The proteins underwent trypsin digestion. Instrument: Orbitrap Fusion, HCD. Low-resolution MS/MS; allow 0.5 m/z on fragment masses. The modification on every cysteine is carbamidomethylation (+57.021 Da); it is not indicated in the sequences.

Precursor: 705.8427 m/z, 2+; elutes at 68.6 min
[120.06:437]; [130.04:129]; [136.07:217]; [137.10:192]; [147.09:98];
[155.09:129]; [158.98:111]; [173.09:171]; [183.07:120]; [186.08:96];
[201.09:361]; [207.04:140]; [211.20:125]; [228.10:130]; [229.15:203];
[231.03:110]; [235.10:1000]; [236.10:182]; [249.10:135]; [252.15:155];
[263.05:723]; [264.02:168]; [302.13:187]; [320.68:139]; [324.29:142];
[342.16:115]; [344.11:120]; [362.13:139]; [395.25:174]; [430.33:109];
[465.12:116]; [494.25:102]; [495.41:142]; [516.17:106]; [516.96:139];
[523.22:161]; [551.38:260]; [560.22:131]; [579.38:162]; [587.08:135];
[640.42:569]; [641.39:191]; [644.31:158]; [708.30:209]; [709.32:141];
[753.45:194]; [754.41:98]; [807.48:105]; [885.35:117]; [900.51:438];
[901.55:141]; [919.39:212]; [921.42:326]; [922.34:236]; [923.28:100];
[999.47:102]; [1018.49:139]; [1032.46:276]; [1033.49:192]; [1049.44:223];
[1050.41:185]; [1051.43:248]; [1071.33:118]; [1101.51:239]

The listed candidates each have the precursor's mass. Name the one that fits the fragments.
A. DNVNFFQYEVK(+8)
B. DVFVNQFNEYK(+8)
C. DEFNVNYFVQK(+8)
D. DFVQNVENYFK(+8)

Candidate D. Matched b and y ions per candidate: 1 for A, 4 for B, 1 for C and 10 for D.

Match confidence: high
What each peak is:
* 120.06 = imm(F)
* 136.07 = imm(Y)
* 155.09 = y1
* 235.10 = a2
* 263.05 = b2
* 302.13 = y2
* 344.11 = b3-18
* 362.13 = b3
* 465.12 = y3
* 579.38 = y4
* 708.30 = y5
* 807.48 = y6
* 921.42 = y7
* 922.34 = y7 13C
* 1032.46 = y8-17
* 1033.49 = y8-17 13C
* 1049.44 = y8
* 1050.41 = y8 13C